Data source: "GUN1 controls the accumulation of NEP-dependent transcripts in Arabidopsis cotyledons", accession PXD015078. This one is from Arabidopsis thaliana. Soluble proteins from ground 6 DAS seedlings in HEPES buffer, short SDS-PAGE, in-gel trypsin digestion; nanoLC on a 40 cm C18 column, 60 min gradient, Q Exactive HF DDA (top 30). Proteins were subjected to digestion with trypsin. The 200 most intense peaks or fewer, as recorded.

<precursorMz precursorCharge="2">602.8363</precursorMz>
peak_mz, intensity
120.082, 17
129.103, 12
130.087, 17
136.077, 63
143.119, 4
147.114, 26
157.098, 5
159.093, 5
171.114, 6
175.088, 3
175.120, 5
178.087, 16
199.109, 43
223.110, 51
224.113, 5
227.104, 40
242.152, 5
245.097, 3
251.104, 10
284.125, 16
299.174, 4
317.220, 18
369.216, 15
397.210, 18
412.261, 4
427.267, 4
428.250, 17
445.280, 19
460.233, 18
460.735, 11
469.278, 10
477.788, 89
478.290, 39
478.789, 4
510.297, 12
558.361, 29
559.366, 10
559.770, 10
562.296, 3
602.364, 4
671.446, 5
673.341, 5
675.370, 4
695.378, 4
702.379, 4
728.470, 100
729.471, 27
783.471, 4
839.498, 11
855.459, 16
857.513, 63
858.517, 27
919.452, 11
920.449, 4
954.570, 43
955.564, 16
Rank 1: YSPEGIIQGIK (secure, 99%)
Modified residues: none | Chemical formula: C55H89N13O17 | Precursor error: +6.7 ppm | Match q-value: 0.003 | Observed mass: 1203.658 Da | Residues the ladder does not order: Y1-S2, G9-I10
Interpreted peaks: 129.103 = y1-18; 130.087 = y1-17; 136.077 = Imm-Y; 143.119 = int. GI-28; 147.114 = y1; 171.114 = int. GI; 199.109 = int. PE-28; 223.110 = a2; 224.113 = a2 13C; 227.104 = int. PE; 242.152 = int. IQ; 251.104 = b2; 284.125 = int. PEG; 299.174 = int. IQG; 317.220 = y3; 397.210 = int. PEGI; 412.261 = int. GIIQ; 427.267 = y4-18; 428.250 = y4-17; 445.280 = y4; 469.278 = y9-17(2+); 477.788 = y9(2+); 478.290 = y9(2+) 13C; 478.789 = y9(2+) 13C2; 510.297 = int. PEGII; 558.361 = y5; 559.366 = y5 13C; 671.446 = y6; 728.470 = y7; 729.471 = y7 13C; 839.498 = y8-18; 857.513 = y8; 858.517 = y8 13C; 954.570 = y9